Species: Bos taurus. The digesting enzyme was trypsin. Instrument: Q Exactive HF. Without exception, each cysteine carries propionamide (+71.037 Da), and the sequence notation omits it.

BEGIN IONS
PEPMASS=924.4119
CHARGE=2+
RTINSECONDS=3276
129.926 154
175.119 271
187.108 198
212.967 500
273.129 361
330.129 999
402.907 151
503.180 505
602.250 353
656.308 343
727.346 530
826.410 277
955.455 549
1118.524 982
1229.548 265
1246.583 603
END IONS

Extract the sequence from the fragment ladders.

The precursor ion (m/z 924.4119, charge 2+) has a neutral mass of 1846.809 Da.

y ladder (C-terminus first), start = water + proton (19.018):
y1 175.119: +156.101 = R
y ion 656.308: +481.189 = a gap of unknown composition
y ion 727.346: +71.038 = A
y ion 826.410: +99.064 = V
y ion 955.455: +129.045 = E
y ion 1118.524: +163.069 = Y
y ion 1246.583: +128.059 = Q
Step from the last y ion to MH+: 601.23 = a gap of unknown composition

Reading from the N-terminal end, the b series starts at a proton (1.007):
b ion 273.129: +272.122 = a gap of unknown composition
b ion 503.180: +230.051 = tentatively D + D
b ion 602.250: +99.070 = V

Sequence with mass gaps: [gap 272.122][gap 230.051]VQYEVA[gap 481.189]R.

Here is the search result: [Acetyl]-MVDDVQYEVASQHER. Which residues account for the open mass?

272.122 Da is [Acetyl]-MV, whose residues add up to 272.119.
230.051 Da is DD, whose residues add up to 230.054.
481.189 Da is SQHE, whose residues add up to 481.192.
Its calculated mass is 1846.816 Da, and the precursor gives 1846.809.

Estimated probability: 99%
Assigned peaks:
int(VDD) 330.13
y(9) 1118.52
y(10) 1246.58
y(8) 955.46
y(6) 727.35
b(4) 503.18
b(2) 273.13
b(5) 602.25
y(5) 656.31
y(7) 826.41
y(1) 175.12
y(10)-NH3 1229.55